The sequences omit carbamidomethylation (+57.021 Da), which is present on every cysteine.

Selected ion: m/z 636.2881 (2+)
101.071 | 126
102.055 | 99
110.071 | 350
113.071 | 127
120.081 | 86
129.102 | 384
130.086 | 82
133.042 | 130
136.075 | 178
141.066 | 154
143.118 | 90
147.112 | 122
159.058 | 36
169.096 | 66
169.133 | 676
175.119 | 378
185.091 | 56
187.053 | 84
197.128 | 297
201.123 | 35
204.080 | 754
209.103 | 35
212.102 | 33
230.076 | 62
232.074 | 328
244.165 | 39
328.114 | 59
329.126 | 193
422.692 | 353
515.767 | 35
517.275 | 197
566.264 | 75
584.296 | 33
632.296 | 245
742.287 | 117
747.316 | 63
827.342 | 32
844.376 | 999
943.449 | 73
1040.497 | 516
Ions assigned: {"y1": 175.119, "y4": 517.275, "y5": 632.296, "y7": 844.376, "y7++": 422.692, "y8": 943.449, "y9": 1040.497, "b2": 232.074, "b3": 329.126, "a1": 133.042, "a2": 204.080, "int(AP)": 169.096, "int(PV-CO)": 169.133, "int(PV)": 197.128, "int(PDD)": 328.114, "immonium Q": 101.071}
Peptide call: CAPVPDDVQDR
Probability: 99%
Modified residues: only the fixed ones; Intensity explained: 69%; Bonds covered: 6 of 10; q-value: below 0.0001; Protein: Malate synthase (MS, B7FYT9)

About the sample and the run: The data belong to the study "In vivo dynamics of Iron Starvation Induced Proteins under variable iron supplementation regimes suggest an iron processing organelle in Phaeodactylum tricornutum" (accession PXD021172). The sample originates from Phaeodactylum tricornutum. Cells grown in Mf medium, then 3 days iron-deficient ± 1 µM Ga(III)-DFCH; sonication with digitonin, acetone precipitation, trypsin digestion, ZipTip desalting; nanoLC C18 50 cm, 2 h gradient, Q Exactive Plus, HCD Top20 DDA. Experimental condition: material: cells. enzyme=trypsin. Spectrometer: Q Exactive Plus.